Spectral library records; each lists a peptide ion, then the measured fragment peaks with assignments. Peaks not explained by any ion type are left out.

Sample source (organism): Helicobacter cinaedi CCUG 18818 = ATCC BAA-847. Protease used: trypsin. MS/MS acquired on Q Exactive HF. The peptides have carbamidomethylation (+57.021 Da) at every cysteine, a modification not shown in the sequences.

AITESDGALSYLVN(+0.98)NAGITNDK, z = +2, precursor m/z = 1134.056
129.102 5 [y1-H2O]
157.134 14 [a2]
185.128 13 [b2]
231.097 16 [int. TE]
244.091 5 [int. DGA]
262.140 10 [y2]
268.165 9 [b3-H2O]
286.176 10 [b3]
318.129 8 [int. TES]
331.124 11 [int. TND]
359.157 4 [y3-NH3]
376.182 15 [y3]
397.208 7 [b4-H2O]
433.156 9 [int. TESD]
444.208 8 [int. ITND]
477.230 51 [y4]
590.316 7 [y5]
599.267 4 [b6-H2O]
617.273 4 [b6]
647.336 32 [y6]
656.287 13 [b7-H2O]
674.297 11 [b7]
717.341 4 [a8]
718.373 36 [y7]
727.326 19 [b8-H2O]
745.335 19 [b8]
815.387 7 [y8-NH3]
832.415 57 [y8]
858.414 6 [b9]
929.428 6 [y9-H2O]
930.417 10 [y9-NH3]
947.442 100 [y9]
1029.485 5 [y10-NH3]
1046.512 42 [y10]
1090.497 5 [b11-H2O]
1159.595 30 [y11]
1322.663 19 [y12]
1392.663 5 [y13-NH3]
1409.689 35 [y13]
1522.782 13 [y14]
Confidence: high, 90%
Other candidates: AITESDGALSYLVNN(+0.98)AGITNDK (very low, 10%)

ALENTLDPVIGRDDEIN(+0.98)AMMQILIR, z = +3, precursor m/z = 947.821
157.134 25 [a2]
175.119 6 [y1]
185.128 18 [b2]
198.087 3 [int. NT-H2O]
215.139 4 [int. TL]
216.098 5 [int. NT]
226.083 4 [int. EN-H2O]
227.175 3 [int. IL]
243.133 3 [int. LE]
244.093 5 [int. EN]
314.172 3 [b3]
327.129 6 [int. ENT-H2O]
345.140 4 [int. ENT]
511.249 4 [b5-H2O]
512.240 4 [b5-NH3]
529.260 5 [b5]
888.446 12 [y15(2+)]
904.512 8 [y7]
944.984 5 [y16(2+)]
945.477 6 [y16(2+) isotope]
975.549 34 [y8]
1034.537 4 [y18-NH3(2+)]
1043.046 100 [y18(2+)]
1090.573 17 [y9]
1100.565 14 [y19(2+)]
1157.111 9 [y20(2+)]
1203.647 3 [y10]
1207.631 7 [y21(2+)]
1256.128 3 [y22-NH3(2+)]
1256.629 7 [y22-NH3(2+) isotope]
1264.644 10 [y22(2+)]
1329.152 4 [y23(2+)]
1332.707 6 [y11]
Confidence: very high, 99%